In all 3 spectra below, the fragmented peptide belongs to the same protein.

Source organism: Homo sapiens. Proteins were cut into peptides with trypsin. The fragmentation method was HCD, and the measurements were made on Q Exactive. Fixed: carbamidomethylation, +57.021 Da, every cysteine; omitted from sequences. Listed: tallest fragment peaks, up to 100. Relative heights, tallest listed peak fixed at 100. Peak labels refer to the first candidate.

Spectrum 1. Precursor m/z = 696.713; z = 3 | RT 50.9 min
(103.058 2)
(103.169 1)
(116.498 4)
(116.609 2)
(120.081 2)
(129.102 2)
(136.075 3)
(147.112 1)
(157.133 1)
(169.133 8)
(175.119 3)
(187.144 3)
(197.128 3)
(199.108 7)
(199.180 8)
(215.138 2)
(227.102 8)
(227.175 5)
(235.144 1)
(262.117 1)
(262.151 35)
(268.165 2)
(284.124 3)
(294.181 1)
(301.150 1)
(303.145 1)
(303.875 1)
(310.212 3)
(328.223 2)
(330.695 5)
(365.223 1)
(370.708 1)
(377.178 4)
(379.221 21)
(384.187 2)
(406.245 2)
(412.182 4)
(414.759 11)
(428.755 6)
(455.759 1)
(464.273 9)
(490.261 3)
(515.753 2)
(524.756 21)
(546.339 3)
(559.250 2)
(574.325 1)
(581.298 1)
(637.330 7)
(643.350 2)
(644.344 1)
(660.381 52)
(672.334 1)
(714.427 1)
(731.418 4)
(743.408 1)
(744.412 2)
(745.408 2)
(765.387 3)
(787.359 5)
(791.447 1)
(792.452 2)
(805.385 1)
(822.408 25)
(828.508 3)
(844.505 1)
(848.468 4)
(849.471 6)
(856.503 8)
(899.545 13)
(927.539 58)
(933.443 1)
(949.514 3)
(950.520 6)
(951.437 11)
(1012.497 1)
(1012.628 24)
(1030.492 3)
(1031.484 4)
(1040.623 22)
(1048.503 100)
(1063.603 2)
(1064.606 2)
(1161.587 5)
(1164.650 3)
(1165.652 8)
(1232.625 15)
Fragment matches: {"175.12": "y1", "262.15": "y2", "377.18": "y3", "490.26": "y4", "637.33": "y5", "765.39": "y6", "822.41": "y7", "1048.50": "y9", "524.76": "y9^2", "1161.59": "y10", "581.30": "y10^2", "1232.63": "y11", "546.34": "b4", "660.38": "b5", "330.70": "b5^2", "379.22": "b6^2", "856.50": "b7", "428.76": "b7^2", "927.54": "b8", "464.27": "b8^2", "1040.62": "b9", "805.39": "y7-NH3", "933.44": "y8-H2O", "1030.49": "y9-H2O", "1031.48": "y9-NH3", "515.75": "y9-H2O^2", "303.15": "b2-NH3", "643.35": "b5-NH3", "370.71": "b6-NH3^2", "455.76": "b8-NH3^2", "828.51": "a7", "899.55": "a8", "1012.63": "a9", "169.13": "internal PV-CO", "197.13": "internal PV", "199.11": "internal PE-CO", "199.18": "internal IL-CO", "227.10": "internal PE", "227.18": "internal IL", "268.17": "internal PVA", "284.12": "internal PEG", "412.18": "internal PEGQ", "559.25": "internal PEGQF", "672.33": "internal PEGQFI", "120.08": "imm(F)", "136.08": "imm(Y)"}
ID: YRILNPVAIPEGQFIDSR - 99%

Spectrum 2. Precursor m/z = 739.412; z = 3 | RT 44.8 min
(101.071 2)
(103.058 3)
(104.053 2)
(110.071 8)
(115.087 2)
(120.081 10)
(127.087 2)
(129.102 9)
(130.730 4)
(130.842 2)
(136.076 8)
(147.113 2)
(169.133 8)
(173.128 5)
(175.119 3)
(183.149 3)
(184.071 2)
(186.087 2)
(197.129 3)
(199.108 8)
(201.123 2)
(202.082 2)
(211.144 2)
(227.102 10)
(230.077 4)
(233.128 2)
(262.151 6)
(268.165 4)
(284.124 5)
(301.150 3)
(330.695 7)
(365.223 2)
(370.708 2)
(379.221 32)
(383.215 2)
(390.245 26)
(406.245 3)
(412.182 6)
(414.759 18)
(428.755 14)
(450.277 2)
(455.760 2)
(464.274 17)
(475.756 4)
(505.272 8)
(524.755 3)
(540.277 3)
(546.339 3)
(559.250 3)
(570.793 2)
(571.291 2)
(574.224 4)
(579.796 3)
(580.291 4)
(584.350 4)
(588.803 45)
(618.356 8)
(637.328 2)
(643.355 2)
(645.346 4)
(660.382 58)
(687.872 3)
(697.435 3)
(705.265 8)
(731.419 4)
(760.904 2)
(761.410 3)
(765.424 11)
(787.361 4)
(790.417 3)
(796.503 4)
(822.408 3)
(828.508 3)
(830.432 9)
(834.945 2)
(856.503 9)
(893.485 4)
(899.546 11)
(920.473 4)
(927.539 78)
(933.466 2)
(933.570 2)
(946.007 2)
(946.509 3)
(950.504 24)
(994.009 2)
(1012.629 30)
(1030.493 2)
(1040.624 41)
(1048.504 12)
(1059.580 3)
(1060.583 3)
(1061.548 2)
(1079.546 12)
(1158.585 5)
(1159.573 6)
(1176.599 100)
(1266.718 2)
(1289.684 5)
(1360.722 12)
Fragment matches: {"147.11": "y1", "390.25": "y3", "505.27": "y4", "618.36": "y5", "765.42": "y6", "383.22": "y6^2", "893.49": "y7", "950.50": "y8", "475.76": "y8^2", "1079.55": "y9", "540.28": "y9^2", "1176.60": "y10", "588.80": "y10^2", "1289.68": "y11", "645.35": "y11^2", "1360.72": "y12", "546.34": "b4", "660.38": "b5", "330.70": "b5^2", "379.22": "b6^2", "856.50": "b7", "428.76": "b7^2", "927.54": "b8", "464.27": "b8^2", "1040.62": "b9", "1266.72": "b11", "129.10": "y1-H2O", "1158.59": "y10-H2O", "1159.57": "y10-NH3", "579.80": "y10-H2O^2", "580.29": "y10-NH3^2", "643.36": "b5-NH3", "370.71": "b6-NH3^2", "455.76": "b8-NH3^2", "828.51": "a7", "899.55": "a8", "1012.63": "a9", "169.13": "internal PV-CO", "183.15": "internal IP-CO", "186.09": "internal GQ", "197.13": "internal PV", "199.11": "internal PE-CO", "211.14": "internal IP", "227.10": "internal PE", "268.17": "internal PVA", "284.12": "internal PEG", "412.18": "internal PEGQ", "559.25": "internal PEGQF", "101.07": "imm(Q)", "120.08": "imm(F)", "136.08": "imm(Y)"}
ID: YRILNPVAIPEGQFIDSRK - 99%

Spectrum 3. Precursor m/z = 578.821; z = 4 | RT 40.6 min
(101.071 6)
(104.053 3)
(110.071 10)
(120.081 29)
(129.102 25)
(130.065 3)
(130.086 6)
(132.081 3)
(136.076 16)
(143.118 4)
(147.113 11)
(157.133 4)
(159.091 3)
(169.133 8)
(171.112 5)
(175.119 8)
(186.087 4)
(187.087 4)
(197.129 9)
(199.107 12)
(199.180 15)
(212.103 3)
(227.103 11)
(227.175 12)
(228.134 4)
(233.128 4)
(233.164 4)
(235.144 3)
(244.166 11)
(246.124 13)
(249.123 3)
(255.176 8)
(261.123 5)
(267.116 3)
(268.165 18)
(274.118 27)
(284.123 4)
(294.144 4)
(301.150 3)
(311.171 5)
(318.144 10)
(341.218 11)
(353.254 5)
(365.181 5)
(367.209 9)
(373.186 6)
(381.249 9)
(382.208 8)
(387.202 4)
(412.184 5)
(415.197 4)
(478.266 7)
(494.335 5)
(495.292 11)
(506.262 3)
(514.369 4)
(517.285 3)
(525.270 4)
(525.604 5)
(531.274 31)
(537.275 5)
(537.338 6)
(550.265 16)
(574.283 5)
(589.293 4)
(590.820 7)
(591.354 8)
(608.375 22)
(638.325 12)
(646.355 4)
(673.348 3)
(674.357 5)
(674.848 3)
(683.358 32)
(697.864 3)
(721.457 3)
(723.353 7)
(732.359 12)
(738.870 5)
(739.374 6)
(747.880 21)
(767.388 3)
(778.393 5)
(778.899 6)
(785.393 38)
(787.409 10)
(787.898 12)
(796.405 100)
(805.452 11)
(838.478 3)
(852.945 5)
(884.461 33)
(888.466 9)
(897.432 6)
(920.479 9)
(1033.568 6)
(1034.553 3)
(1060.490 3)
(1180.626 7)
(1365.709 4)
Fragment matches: {"147.11": "y1", "805.45": "y7", "920.48": "y8", "1033.57": "y9", "517.29": "y9^2", "1180.63": "y10", "590.82": "y10^2", "1365.71": "y12", "683.36": "y12^2", "747.88": "y13^2", "796.41": "y14^2", "531.27": "y14^3", "852.95": "y15^2", "888.47": "y16^2", "227.18": "b2", "341.22": "b3", "537.34": "b5", "608.38": "b6", "721.46": "b7", "129.10": "y1-H2O", "130.09": "y1-NH3", "674.36": "y12-H2O^2", "674.85": "y12-NH3^2", "738.87": "y13-H2O^2", "787.90": "y14-NH3^2", "591.35": "b6-NH3", "199.18": "a2", "143.12": "internal VA-CO", "169.13": "internal PV-CO", "171.11": "internal VA", "186.09": "internal GQ", "197.13": "internal PV", "199.11": "internal PE-CO", "212.10": "internal NP", "227.10": "internal PE", "228.13": "internal LN", "268.17": "internal PVA", "284.12": "internal PEG", "311.17": "internal NPV", "381.25": "internal PVAI", "382.21": "internal NPVA", "412.18": "internal PEGQ", "101.07": "imm(Q)", "120.08": "imm(F)", "739.37": "y13-H2O^2 isotope"}
ID: ILNPVAIPEGQFIDSRKGTEK - 99%

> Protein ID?
Myosin-6 (MYH6, P13533).